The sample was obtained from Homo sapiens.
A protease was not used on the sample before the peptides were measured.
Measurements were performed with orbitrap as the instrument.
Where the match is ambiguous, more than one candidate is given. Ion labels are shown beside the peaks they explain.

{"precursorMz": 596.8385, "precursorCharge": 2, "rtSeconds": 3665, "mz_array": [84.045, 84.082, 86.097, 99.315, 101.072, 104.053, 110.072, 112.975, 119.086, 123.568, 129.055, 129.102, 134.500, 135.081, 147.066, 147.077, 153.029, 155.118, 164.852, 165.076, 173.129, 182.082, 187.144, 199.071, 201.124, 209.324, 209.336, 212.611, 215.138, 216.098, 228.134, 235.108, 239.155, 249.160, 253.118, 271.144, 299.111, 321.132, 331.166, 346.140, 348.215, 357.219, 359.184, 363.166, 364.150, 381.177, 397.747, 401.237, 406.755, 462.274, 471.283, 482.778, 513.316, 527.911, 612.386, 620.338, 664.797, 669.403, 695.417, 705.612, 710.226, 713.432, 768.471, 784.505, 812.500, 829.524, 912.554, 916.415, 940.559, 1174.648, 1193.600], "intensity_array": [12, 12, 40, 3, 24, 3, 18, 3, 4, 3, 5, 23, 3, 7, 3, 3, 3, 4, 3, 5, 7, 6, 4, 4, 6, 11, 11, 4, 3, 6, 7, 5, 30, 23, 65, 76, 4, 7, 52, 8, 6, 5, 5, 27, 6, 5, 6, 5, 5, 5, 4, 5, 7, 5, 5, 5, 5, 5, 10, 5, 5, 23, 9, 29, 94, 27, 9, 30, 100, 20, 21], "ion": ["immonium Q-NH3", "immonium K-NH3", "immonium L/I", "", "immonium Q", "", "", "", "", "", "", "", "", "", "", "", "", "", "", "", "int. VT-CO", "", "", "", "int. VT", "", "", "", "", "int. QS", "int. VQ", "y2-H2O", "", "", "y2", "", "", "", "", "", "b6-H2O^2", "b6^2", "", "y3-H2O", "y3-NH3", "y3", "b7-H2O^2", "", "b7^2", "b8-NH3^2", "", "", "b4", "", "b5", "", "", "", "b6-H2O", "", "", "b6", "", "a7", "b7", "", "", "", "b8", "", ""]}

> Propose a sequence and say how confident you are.
KRLDVTVQSF (confidence 0.99)

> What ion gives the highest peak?
At m/z 940.559: b8, corresponding to the first 8 residues (KRLDVTVQ), charge 1+.